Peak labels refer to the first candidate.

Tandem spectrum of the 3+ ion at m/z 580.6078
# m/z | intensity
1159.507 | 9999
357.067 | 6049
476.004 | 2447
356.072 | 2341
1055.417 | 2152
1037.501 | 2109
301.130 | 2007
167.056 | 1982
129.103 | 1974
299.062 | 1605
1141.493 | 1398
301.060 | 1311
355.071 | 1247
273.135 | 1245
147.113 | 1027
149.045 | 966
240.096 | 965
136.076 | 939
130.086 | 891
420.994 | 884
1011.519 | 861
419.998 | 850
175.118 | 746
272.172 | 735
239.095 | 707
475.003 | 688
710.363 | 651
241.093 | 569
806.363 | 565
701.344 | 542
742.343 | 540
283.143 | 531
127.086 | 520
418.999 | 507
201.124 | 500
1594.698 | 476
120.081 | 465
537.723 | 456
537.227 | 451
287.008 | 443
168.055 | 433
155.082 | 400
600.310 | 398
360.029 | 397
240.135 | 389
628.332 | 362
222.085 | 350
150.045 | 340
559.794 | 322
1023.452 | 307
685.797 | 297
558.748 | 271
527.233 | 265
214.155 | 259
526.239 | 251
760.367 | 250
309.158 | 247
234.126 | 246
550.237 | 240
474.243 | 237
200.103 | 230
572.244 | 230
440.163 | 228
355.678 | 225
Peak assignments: y1 = 147.113, y5^2+ = 355.678, y11^2+ = 685.797, y12^2+ = 742.343, y13^2+ = 806.363, b5 = 628.332, y1-H2O = 129.103, y1-NH3 = 130.086, y8-H2O = 1023.452, y13-NH3 = 1594.698, b2-NH3 = 240.135, b2-H2O^2+ = 120.081, Imm-Y = 136.076
Putative peptide: KQIEEATS[Formyl]DYDREK [0.30]; else KQIEEAT[Formyl]SDYDREK [0.10]

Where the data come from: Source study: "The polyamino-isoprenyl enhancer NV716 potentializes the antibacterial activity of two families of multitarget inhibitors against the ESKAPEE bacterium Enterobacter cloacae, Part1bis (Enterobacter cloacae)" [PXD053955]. Source species: Enterobacter cloacae. Sample conditions: strain: ATCC 23355; material: cell lysate; extract: streptavidin enrichment of click-labelled proteins. Proteins were cut into peptides with trypsin. Acquisition instrument: Q Exactive Plus. Charge deconvolution was applied to those fragments whose charge was readable.